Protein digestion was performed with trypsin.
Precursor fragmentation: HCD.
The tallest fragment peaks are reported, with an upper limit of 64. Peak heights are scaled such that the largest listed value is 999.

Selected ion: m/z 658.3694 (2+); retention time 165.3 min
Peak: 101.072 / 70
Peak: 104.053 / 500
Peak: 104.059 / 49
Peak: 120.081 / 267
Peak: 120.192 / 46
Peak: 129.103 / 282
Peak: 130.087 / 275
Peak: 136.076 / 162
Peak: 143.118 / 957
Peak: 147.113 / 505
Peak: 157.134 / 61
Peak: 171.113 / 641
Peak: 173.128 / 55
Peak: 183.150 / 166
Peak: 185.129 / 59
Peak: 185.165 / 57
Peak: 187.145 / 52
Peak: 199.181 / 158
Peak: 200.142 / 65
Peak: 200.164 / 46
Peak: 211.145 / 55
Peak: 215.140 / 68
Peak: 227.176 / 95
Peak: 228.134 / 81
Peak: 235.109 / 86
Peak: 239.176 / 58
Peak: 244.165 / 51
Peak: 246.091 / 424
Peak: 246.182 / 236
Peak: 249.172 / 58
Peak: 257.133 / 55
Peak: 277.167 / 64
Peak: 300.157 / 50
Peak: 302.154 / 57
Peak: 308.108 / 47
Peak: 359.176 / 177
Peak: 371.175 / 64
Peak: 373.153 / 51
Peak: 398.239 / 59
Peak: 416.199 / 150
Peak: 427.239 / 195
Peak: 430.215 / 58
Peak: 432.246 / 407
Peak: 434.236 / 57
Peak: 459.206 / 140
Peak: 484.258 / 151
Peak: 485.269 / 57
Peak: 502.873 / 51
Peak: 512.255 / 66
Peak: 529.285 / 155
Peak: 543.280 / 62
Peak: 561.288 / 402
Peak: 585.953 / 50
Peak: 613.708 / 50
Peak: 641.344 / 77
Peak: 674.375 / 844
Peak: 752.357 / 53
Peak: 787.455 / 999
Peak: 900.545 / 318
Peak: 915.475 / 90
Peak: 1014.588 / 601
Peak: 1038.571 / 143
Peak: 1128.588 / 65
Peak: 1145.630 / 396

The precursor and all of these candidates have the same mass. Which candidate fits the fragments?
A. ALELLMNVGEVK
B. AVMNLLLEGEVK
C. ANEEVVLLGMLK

Answer: B (AVMNLLLEGEVK).

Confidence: 0.99
Peaks accounted for: imm. M 104.053, y1-H2O 129.103, y1-NH3 130.087, a2 143.118, y1 147.113, b2 171.113, int LL-CO 199.181, int NL-CO 200.142, int LL 227.176, int NL 228.134, int MN 246.091, y2 246.182, int LEG 300.157, b3 302.154, int MNL 359.176, b4 416.199, y4 432.246, b5-NH3 512.255, b5 529.285, y5-H2O 543.280, y5 561.288, y6 674.375, y7 787.455, y8 900.545, y9 1014.588, y10-NH3 1128.588, y10 1145.630